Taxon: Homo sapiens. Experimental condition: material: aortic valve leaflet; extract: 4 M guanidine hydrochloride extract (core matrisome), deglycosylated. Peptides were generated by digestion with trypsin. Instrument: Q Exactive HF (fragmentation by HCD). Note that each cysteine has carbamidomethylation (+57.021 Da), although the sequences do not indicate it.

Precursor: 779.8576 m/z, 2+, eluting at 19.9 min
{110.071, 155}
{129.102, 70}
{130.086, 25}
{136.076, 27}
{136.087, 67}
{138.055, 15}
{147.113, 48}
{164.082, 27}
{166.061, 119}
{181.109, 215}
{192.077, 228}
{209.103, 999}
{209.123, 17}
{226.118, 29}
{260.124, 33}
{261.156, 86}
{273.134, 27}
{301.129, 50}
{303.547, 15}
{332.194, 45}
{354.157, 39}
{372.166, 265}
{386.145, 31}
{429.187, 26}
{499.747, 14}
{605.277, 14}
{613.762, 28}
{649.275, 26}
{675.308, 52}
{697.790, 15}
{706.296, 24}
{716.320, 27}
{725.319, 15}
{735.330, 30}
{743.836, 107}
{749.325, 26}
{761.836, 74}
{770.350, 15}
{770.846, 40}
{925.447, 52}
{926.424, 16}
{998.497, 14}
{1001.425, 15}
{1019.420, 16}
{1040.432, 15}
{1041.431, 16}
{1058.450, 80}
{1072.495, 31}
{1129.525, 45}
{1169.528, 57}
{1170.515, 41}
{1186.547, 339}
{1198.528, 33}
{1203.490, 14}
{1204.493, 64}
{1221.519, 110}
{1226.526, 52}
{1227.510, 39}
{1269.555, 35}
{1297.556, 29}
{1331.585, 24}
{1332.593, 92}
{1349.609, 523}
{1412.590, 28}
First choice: unknown